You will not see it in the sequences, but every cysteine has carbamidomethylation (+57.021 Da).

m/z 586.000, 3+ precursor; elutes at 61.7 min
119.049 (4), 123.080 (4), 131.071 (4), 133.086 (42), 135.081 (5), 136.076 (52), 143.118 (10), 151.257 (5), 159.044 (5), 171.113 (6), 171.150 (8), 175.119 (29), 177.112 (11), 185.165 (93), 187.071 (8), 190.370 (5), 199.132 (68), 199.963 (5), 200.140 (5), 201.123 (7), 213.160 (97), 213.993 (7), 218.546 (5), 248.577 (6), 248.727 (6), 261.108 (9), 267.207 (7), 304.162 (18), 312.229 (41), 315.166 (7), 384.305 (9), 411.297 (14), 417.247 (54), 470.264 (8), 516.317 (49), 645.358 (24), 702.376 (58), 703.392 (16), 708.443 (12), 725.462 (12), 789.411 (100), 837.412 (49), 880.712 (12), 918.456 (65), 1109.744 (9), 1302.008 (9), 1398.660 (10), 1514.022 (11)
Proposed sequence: LVVVISNIESGEVLER (99%)
Elemental formula: C77H134N20O26
Cleavages seen: 12 of 15
Protein's organism: Homo sapiens
Neutral mass: 1754.978 Da
Stretches of unproven order: L1-V2, I5-N7
Peak annotations:
175.12 → y1
185.17 → a2
187.07 → int. GE
201.12 → int. IS
213.16 → b2
304.16 → y2
312.23 → b3
315.17 → int. ISN
411.30 → b4
417.25 → y3
516.32 → y4
645.36 → y5
702.38 → y6
725.46 → b7
789.41 → y7
918.46 → y8

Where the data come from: Species sampled: Homo sapiens. Peptides were generated by digestion with trypsin. Precursors were fragmented using HCD.